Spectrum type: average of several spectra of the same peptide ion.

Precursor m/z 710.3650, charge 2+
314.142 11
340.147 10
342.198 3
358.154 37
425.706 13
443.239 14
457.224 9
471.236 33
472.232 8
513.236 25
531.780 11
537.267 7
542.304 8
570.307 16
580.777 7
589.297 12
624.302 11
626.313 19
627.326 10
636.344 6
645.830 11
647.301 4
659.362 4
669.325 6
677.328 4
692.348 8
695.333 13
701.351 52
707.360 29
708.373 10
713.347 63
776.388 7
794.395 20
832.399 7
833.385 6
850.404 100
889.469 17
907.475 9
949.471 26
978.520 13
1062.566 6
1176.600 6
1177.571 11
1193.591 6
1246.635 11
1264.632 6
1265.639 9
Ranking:
* ELDLVHSIAQSAH (very high)
Modifications: none | Molecular formula: C61H98N18O21 | Cleavages seen: 12 of 12 | Order taken from the database: none
Peak identities: 314.142 -> y3; 513.236 -> y5; 626.313 -> y6; 713.347 -> y7; 850.404 -> y8; 425.706 -> y8 2+; 949.471 -> y9; 1062.566 -> y10; 531.780 -> y10 2+; 1177.571 -> y11; 589.297 -> y11 2+; 645.830 -> y12 2+; 358.154 -> b3; 471.236 -> b4; 570.307 -> b5; 707.360 -> b6; 794.395 -> b7; 907.475 -> b8; 978.520 -> b9; 1193.591 -> b11; 1264.632 -> b12; 695.333 -> y7-H2O; 832.399 -> y8-H2O; 833.385 -> y8-NH3; 580.777 -> y11-NH3 2+; 340.147 -> b3-H2O; 776.388 -> b7-H2O; 889.469 -> b8-H2O; 1246.635 -> b12-H2O; 624.302 -> b12-NH3 2+; 443.239 -> a4; 542.304 -> a5; 701.351 -> prec-H2O 2+; 342.198 -> int. LDL; 472.232 -> b4 isotope; 627.326 -> y6 isotope; 708.373 -> b6 isotope; 1265.639 -> b12 isotope

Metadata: This sample is of Zea mays origin. Fragmentation method: CID.